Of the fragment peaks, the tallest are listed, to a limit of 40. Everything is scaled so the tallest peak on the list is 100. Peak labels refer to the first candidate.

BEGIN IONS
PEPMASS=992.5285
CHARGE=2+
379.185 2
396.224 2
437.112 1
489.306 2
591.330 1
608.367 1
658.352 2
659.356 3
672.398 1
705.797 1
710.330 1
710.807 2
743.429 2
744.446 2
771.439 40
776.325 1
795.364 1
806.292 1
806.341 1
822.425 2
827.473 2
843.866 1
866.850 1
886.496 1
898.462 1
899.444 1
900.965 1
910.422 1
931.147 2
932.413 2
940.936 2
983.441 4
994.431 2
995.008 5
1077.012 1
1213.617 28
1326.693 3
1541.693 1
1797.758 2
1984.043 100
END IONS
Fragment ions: 396.22 -> b4; 658.35 -> b6; 771.44 -> b7; 1213.62 -> y10; 1326.69 -> y11; 1984.04 -> prec
Peptide: APQVYVLPPPAEEMTKK[hydroxyisobutyryl], probability 35%; alternatively something else, probability 65%
Neutral mass: 1983.042 Da

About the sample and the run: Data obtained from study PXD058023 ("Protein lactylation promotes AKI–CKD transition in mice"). organism=Mus musculus. Recorded for this sample: material: kidney. The digest was prepared with trypsin. Instrument used: timsTOF Pro. Peaks come from MaxQuant's processed lists, in which most multiply charged fragments are given as 1+.